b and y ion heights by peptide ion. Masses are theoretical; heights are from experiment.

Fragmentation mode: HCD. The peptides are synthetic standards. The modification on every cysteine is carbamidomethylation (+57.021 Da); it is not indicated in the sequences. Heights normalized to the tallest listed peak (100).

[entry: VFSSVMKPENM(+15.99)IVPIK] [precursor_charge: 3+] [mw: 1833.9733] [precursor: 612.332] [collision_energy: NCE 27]
Product m/z  I  annotation
147.113  19  y(1)
247.144  22  b(2)
260.197  3  y(2)
357.250  24  y(3)
528.792  3  y(9)(2+)
592.839  7  y(10)(2+)
658.359  10  y(11)(2+)
707.893  5  y(12)(2+)
751.409  14  y(13)(2+)
794.925  100  y(14)(2+)
830.480  4  y(7)
868.460  15  y(15)(2+)
1056.576  23  y(9)

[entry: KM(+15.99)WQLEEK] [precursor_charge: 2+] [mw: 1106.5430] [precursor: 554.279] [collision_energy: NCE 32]
Product m/z  I  annotation
147.113  45  y(1)
276.155  51  y(2)
295.641  2  b(4)(2+)
352.183  1  b(5)(2+)
405.198  16  y(3)
416.705  2  b(6)(2+)
416.714  2  y(6)(2+)
490.231  5  y(7)(2+)
518.282  31  y(4)
590.276  10  b(4)
646.341  17  y(5)
703.360  14  b(5)
832.402  100  b(6)
832.420  100  y(6)
961.445  11  b(7)
979.455  44  y(7)

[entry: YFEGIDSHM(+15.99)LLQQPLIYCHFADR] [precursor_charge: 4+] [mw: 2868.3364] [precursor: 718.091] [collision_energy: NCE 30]
Product m/z  I  annotation
175.119  25  y(1)
181.095  1  y(3)(2+)
290.146  4  y(2)
311.139  61  b(2)
323.159  7  y(5)(2+)
361.183  13  y(3)
403.174  10  y(6)(2+)
431.213  1  y(10)(3+)
440.182  7  b(3)
484.706  21  y(7)(2+)
497.203  4  b(4)
508.251  22  y(4)
541.248  18  y(8)(2+)
548.724  2  b(9)(2+)
597.790  6  y(9)(2+)
605.266  2  b(10)(2+)
610.287  2  b(5)
645.310  29  y(5)
646.316  82  y(10)(2+)
686.673  2  y(16)(3+)
710.346  6  y(11)(2+)
715.684  2  y(17)(3+)
725.837  4  b(12)(2+)
754.026  6  y(18)(3+)
774.375  5  y(12)(2+)
789.867  3  b(13)(2+)
805.341  44  y(6)
810.728  17  y(20)(3+)
830.917  6  y(13)(2+)
853.742  13  y(21)(3+)
887.459  4  y(14)(2+)
902.765  4  y(22)(3+)
960.977  2  y(15)(2+)
968.404  100  y(7)
1029.506  4  y(16)(2+)
1081.488  51  y(8)
1194.572  13  y(9)
1209.525  2  b(10)
1291.625  66  y(10)
1322.609  2  b(11)
1419.684  5  y(11)
1547.742  1  y(12)

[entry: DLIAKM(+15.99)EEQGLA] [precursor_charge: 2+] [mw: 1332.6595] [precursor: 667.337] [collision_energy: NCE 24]
Product m/z  I  annotation
203.139  12  y(2)
229.118  28  b(2)
260.160  8  y(3)
342.202  24  b(3)
388.219  6  y(4)
413.239  9  b(4)
473.731  2  b(8)(2+)
517.262  2  y(5)
537.760  13  b(9)(2+)
541.334  2  b(5)
553.282  12  y(10)(2+)
566.271  100  b(10)(2+)
622.813  14  b(11)(2+)
688.370  2  b(6)
817.412  6  b(7)
921.435  10  y(8)
946.455  14  b(8)
992.472  26  y(9)
1074.514  14  b(9)
1105.556  6  y(10)
1131.535  62  b(10)

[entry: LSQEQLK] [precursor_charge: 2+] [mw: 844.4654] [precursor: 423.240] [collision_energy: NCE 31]
Product m/z  I  annotation
147.113  32  y(1)
201.123  23  b(2)
260.197  9  y(2)
323.182  4  y(5)(2+)
329.182  2  b(3)
388.255  8  y(3)
517.298  19  y(4)
586.283  4  b(5)
645.357  32  y(5)
732.389  100  y(6)

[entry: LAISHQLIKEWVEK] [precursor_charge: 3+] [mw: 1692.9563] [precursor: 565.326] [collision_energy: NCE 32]
Product m/z  I  annotation
147.113  47  y(1)
185.128  41  b(2)
276.155  18  y(2)
375.224  7  y(3)
586.837  6  y(9)(2+)
650.362  16  b(6)
655.367  43  y(10)(2+)
660.377  7  b(11)(2+)
690.346  22  y(5)
698.883  100  y(11)(2+)
755.425  63  y(12)(2+)
763.446  12  b(7)
790.943  55  y(13)(2+)
818.441  24  y(6)
876.530  6  b(8)
931.525  15  y(7)
1044.609  15  y(8)
1172.667  17  y(9)

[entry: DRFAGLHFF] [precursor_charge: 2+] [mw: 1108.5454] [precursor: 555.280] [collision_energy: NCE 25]
Product m/z  I  annotation
166.086  11  y(1)
272.135  1  b(2)
313.155  23  y(2)
399.206  100  b(7)(2+)
450.214  8  y(3)
472.741  63  b(8)(2+)
497.767  17  y(8)(2+)
547.262  3  b(5)
620.319  1  y(5)
660.346  33  b(6)
797.405  38  b(7)

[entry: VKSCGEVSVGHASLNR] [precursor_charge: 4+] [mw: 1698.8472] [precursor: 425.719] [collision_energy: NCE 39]
Product m/z  I  annotation
175.119  28  y(1)
228.171  5  b(2)
233.130  2  y(6)(3+)
252.137  1  y(7)(3+)
289.162  7  y(2)
315.203  2  b(3)
349.191  32  y(6)(2+)
377.701  29  y(7)(2+)
402.246  7  y(3)
409.214  2  y(12)(3+)
427.236  8  y(8)(2+)
470.752  16  y(9)(2+)
475.233  1  b(4)
489.278  49  y(4)
520.286  2  y(10)(2+)
532.255  2  b(5)
560.315  100  y(5)
661.297  10  b(6)
697.374  14  y(6)
754.395  51  y(7)
853.464  6  y(8)
940.496  10  y(9)
1039.564  1  y(10)

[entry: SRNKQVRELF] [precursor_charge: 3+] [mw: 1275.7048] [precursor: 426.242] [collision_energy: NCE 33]
Product m/z  I  annotation
166.086  65  y(1)
243.643  4  b(4)(2+)
244.140  14  b(2)
279.170  3  y(2)
307.672  13  b(5)(2+)
357.206  3  b(6)(2+)
358.183  19  b(3)
435.257  28  b(7)(2+)
486.278  76  b(4)
499.778  100  b(8)(2+)
556.320  34  b(9)(2+)
564.314  22  y(4)
595.344  1  y(9)(2+)
614.337  4  b(5)
663.382  52  y(5)
713.405  2  b(6)
791.441  17  y(6)
998.549  1  b(8)

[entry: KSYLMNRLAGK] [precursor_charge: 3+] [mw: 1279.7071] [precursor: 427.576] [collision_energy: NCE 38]
Product m/z  I  annotation
147.113  38  y(1)
204.134  26  y(2)
216.134  3  b(2)
275.171  14  y(3)
379.198  2  b(3)
388.255  8  y(4)
395.224  7  y(7)(2+)
451.766  10  y(8)(2+)
544.357  7  y(5)
658.399  43  y(6)
737.365  5  b(6)
789.440  100  y(7)
902.524  77  y(8)